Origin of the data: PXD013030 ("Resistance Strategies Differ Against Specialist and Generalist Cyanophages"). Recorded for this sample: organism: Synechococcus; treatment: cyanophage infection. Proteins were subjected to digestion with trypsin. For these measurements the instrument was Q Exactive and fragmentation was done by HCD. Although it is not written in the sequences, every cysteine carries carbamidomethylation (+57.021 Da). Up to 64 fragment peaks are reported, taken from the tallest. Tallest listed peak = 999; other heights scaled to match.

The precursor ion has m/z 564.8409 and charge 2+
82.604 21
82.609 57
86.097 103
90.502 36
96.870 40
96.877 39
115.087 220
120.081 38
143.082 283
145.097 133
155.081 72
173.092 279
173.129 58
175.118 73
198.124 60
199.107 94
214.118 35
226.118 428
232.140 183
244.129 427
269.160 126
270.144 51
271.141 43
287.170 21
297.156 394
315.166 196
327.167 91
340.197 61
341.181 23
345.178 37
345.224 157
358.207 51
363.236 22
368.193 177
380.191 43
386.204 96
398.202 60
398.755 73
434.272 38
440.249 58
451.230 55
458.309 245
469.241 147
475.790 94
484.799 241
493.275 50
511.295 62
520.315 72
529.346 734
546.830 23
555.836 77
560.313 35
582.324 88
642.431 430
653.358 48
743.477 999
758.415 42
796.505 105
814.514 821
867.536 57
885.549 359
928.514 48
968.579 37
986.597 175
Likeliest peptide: AATAATIALLGR
Chance of being right: 0.99
Modified residues: none
Molecular formula: C49H89N15O15
Precursor error: +0.9 ppm
Matched intensity: 85%
Bond coverage: 10 of 11
Observed mass: 1127.667 Da
Peak identities:
175.118,y(1)
232.140,y(2)
345.224,y(3)
458.309,y(4)
529.346,y(5)
642.431,y(6)
743.477,y(7)
814.514,y(8)
885.549,y(9)
986.597,y(10)
143.082,b(2)
244.129,b(3)
315.166,b(4)
386.204,b(5)
363.236,y(7)-H2O²⁺
796.505,y(8)-H2O
398.755,y(8)-H2O²⁺
867.536,y(9)-H2O
434.272,y(9)-H2O²⁺
968.579,y(10)-H2O
484.799,y(10)-H2O²⁺
520.315,y(11)-H2O²⁺
226.118,b(3)-H2O
297.156,b(4)-H2O
368.193,b(5)-H2O
469.241,b(6)-H2O
582.324,b(7)-H2O
653.358,b(8)-H2O
115.087,a(2)
287.170,a(4)
358.207,a(5)
555.836,parent-H2O²⁺
145.097,int AT-CO
155.081,int AT-H2O
173.092,int AT
345.178,int TAAT
86.097,imm L/I